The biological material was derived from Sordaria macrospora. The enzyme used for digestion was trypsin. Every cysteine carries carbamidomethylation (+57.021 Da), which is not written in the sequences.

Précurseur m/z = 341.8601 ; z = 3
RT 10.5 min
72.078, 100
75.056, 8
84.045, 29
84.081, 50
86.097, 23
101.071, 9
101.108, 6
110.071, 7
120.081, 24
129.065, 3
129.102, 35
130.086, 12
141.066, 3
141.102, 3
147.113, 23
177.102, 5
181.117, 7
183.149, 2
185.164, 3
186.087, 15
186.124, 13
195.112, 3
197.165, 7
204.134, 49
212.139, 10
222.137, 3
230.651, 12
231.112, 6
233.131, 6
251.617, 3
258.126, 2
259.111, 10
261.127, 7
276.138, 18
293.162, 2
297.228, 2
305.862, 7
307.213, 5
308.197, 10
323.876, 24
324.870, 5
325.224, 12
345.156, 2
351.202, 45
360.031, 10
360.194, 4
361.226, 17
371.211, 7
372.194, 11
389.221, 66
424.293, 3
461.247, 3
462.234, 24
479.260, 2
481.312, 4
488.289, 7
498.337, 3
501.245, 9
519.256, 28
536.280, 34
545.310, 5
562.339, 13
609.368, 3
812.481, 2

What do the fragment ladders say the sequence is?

Neutral mass 1022.558 Da (precursor m/z 341.8601, 3+).

y ladder (C-terminus first), start = water + proton (19.018):
y1 147.113: +128.095 = K
y2 204.134: +57.021 = G
y3 351.202: +147.068 = F
y4 479.260: +128.058 = Q
y5 536.280: +57.020 = G
Remainder from the last y ion to MH+: 487.29 = residues not identified by this step

Beginning at a proton (1.007), read the b ions from the N-terminus:
b2 276.138: +275.131 = a gap that could be F + Q, or K + M(+15.99)
b3 389.221: +113.083 = L/I
b4 488.289: +99.068 = V
b5 545.310: +57.021 = G

Together the steps give <275.131>LVGQFGK, with each open stretch written as its mass. Any L could be I.

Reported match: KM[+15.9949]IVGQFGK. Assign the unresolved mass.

275.131 Da is KM[+15.9949], whose residues add up to 275.130.
The peptide's calculated mass is 1022.558 Da.

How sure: 99%
Ion assignments:
y1: 147.113
y2: 204.134
y3: 351.202
y4: 479.260
y5: 536.280
b2: 276.138
b3: 389.221
b3²⁺: 195.112
b4: 488.289
b5: 545.310
y1-H2O: 129.102
y1-NH3: 130.086
y2-H2O: 186.124
y4-H2O: 461.247
y4-NH3: 462.234
y5-NH3: 519.256
b2-CH4SO: 212.139
b2-H2O: 258.126
b2-NH3: 259.111
b3-CH4SO: 325.224
b3-H2O: 371.211
b3-NH3: 372.194
b4-CH4SO: 424.293
b5-CH4SO: 481.312
b6-CH4SO: 609.368
a1: 101.108
a3: 361.226
int(GQ): 186.087
int(M[+15.9949]I-CO): 233.131
int(M[+15.9949]I): 261.127
int(M[+15.9949]IV): 360.194
immonium Q-NH3: 84.045
immonium K-NH3: 84.081
immonium L/I: 86.097
immonium Q: 101.071
immonium F: 120.081